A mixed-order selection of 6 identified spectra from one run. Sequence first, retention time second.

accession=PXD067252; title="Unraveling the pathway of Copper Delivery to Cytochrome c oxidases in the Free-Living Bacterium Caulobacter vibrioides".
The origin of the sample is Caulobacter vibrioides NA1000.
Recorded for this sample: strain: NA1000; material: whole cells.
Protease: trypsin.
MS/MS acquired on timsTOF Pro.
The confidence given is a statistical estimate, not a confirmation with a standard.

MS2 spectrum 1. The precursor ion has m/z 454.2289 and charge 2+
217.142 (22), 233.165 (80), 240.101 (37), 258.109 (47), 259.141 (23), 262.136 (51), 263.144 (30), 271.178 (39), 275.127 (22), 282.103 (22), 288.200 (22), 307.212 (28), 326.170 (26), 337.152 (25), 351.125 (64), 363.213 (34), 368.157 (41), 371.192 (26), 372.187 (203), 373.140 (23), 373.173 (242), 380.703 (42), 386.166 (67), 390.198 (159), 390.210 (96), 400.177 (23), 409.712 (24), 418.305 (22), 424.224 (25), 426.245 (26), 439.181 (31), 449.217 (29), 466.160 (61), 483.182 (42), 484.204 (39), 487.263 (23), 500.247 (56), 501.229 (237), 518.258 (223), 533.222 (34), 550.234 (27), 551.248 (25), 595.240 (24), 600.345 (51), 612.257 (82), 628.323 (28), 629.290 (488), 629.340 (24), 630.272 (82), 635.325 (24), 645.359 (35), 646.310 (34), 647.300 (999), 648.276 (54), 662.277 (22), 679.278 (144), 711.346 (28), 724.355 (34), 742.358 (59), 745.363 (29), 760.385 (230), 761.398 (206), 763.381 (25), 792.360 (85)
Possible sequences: {"FLEQQN(deam)K": "high, 95%"}
Fragment annotation:
m/z 647.300: y5
m/z 629.290: b5-NH3
m/z 373.173: y3-NH3
m/z 501.229: b4-NH3
m/z 760.385: y6
m/z 518.258: b4
m/z 372.187: b3-H2O
m/z 390.198: b3
m/z 630.272: y5-NH3
m/z 233.165: a2
m/z 386.166: int(EQQ)
m/z 742.358: y6-H2O
m/z 500.247: b4-H2O
m/z 262.136: y2
m/z 646.310: b5
m/z 371.192: int(LEQ)
Elution time: 17.5 minutes

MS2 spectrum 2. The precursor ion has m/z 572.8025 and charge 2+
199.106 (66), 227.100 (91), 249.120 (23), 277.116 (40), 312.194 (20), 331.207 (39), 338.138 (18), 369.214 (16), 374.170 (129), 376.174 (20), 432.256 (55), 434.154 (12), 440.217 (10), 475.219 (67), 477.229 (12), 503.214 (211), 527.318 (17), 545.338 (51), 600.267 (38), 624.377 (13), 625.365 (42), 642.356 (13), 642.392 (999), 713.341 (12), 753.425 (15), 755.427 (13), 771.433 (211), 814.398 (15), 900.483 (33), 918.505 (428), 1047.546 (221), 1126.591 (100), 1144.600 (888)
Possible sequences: {"PEFEPLTGVR": "very high, 99%"}
Fragment annotation:
m/z 642.392: y6
m/z 1144.600: p
m/z 918.505: y8
m/z 1047.546: y9
m/z 503.214: b4
m/z 771.433: y7
m/z 374.170: b3
m/z 227.100: b2
m/z 475.219: a4
m/z 199.106: a2
m/z 432.256: y4
m/z 545.338: y5
m/z 625.365: y6-NH3
m/z 277.116: int(EF)
m/z 331.207: y3
m/z 600.267: b5
m/z 900.483: y8-H2O
m/z 249.120: int(EF-CO)
m/z 312.194: int(PLT)
m/z 369.214: int(PLTG)
m/z 814.398: b7
m/z 753.425: y7-H2O
m/z 624.377: y6-H2O
m/z 713.341: b6
Elution time: 40.7 minutes

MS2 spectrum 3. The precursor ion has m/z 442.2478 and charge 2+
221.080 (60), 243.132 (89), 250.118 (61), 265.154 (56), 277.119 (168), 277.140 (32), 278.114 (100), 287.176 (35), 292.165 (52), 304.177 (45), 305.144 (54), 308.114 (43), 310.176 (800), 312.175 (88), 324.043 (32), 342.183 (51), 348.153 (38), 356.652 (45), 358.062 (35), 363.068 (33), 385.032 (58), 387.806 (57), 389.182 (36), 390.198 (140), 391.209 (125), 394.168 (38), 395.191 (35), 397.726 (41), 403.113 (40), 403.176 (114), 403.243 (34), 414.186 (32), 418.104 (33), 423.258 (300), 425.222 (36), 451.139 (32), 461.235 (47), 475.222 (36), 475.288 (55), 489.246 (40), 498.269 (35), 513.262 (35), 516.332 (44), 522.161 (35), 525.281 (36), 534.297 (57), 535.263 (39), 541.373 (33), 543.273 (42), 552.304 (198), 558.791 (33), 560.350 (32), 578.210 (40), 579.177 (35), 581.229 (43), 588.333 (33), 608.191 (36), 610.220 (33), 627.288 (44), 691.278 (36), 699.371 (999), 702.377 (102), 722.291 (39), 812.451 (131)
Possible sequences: {"ALFELYK": "very high, 99%"}
Fragment annotation:
m/z 699.371: y5
m/z 310.176: y2
m/z 423.258: y3
m/z 552.304: y4
m/z 277.119: int(FE)
m/z 812.451: y6
m/z 243.132: int(EL)
m/z 534.297: y4-H2O
m/z 292.165: y2-H2O
m/z 461.235: b4
m/z 397.726: y6-H2O(2+)
Elution time: 39.3 minutes

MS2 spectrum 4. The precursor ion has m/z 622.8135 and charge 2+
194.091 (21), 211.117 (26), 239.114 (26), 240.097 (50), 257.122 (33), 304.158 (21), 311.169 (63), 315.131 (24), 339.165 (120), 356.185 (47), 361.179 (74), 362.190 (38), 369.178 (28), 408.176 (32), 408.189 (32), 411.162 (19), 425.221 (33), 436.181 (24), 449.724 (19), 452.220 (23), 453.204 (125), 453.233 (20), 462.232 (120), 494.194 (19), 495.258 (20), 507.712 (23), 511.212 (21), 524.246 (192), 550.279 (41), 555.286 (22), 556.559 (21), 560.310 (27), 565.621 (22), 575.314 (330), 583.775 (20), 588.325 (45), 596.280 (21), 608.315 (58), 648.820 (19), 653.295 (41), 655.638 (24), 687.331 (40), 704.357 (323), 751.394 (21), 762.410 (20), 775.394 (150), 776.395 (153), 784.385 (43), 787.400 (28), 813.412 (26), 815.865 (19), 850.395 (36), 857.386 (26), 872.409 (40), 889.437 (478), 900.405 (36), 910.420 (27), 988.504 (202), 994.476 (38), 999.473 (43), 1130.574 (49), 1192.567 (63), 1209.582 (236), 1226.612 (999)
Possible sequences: {"QQVNAELTGER": "very high, 99%"}
Fragment annotation:
m/z 889.437: y8
m/z 575.314: y5
m/z 704.357: y6
m/z 988.504: y9
m/z 524.246: b5-NH3
m/z 775.394: y7
m/z 453.204: b4-NH3
m/z 339.165: b3-NH3
m/z 462.232: y4
m/z 361.179: y3
m/z 240.097: b2-NH3
m/z 550.279: y10-NH3(2+)
m/z 653.295: b6-NH3
m/z 687.331: y6-NH3
m/z 872.409: y8-NH3
m/z 257.122: b2
m/z 239.114: b2-H2O
m/z 315.131: int(NAE)
m/z 452.220: b4-H2O
m/z 304.158: y2
Elution time: 38.4 minutes

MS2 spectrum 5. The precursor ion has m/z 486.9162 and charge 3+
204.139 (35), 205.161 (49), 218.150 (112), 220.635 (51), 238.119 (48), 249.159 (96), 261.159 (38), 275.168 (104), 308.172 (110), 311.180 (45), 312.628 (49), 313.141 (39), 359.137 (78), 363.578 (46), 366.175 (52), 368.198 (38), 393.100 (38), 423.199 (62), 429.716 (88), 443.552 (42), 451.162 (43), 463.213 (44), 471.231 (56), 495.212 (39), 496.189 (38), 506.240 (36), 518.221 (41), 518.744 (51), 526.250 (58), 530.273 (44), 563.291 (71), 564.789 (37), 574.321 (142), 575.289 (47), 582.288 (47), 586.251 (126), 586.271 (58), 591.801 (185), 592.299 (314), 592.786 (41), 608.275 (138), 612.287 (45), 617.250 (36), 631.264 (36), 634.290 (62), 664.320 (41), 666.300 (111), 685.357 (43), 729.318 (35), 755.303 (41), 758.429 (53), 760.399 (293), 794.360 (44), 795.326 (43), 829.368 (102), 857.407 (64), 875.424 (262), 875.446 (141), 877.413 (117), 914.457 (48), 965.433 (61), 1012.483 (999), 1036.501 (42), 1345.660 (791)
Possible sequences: {"LYGLHDWGLEGAK": "very high, 99%"}
Fragment annotation:
m/z 1012.483: y9
m/z 1345.660: y12
m/z 760.399: y7
m/z 875.424: y8
m/z 591.801: y11(2+)
m/z 574.321: y6
m/z 218.150: y2
m/z 308.172: int(GLH)
m/z 275.168: y3
m/z 249.159: a2
m/z 359.137: int(DWG)
m/z 563.291: y10(2+)
m/z 857.407: y8-H2O
m/z 423.199: int(GLHD)
m/z 366.175: int(LHD)
m/z 612.287: b11-H2O(2+)
m/z 592.786: b10(2+)
m/z 664.320: y12-H2O(2+)
Elution time: 36.0 minutes

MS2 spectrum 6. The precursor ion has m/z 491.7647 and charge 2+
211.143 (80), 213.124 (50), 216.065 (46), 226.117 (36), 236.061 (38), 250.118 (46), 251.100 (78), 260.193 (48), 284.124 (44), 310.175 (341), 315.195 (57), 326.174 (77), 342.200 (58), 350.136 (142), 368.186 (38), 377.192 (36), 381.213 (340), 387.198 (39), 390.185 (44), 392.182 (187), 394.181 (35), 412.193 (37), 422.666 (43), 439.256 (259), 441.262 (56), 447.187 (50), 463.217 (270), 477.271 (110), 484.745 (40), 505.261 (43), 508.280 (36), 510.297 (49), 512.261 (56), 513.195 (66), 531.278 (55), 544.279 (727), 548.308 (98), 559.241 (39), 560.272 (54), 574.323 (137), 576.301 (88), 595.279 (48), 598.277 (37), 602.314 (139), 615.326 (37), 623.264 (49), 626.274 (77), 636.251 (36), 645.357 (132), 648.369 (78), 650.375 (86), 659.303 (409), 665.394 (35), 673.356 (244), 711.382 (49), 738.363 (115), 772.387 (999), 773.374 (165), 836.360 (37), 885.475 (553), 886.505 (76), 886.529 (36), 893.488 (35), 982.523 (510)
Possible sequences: {"PLLDYAYK": "very high, 99%"}
Fragment annotation:
m/z 772.387: y6
m/z 544.279: y4
m/z 885.475: y7
m/z 982.523: p
m/z 659.303: y5
m/z 310.175: y2
m/z 381.213: y3
m/z 463.217: int(LDYA)
m/z 439.256: b4
m/z 673.356: b6
m/z 392.182: int(LDY)
m/z 350.136: int(DYA)
m/z 602.314: b5
m/z 574.323: a5
m/z 645.357: a6
m/z 211.143: b2
m/z 513.195: int(DYAY)
m/z 342.200: int(LLD)
Elution time: 37.7 minutes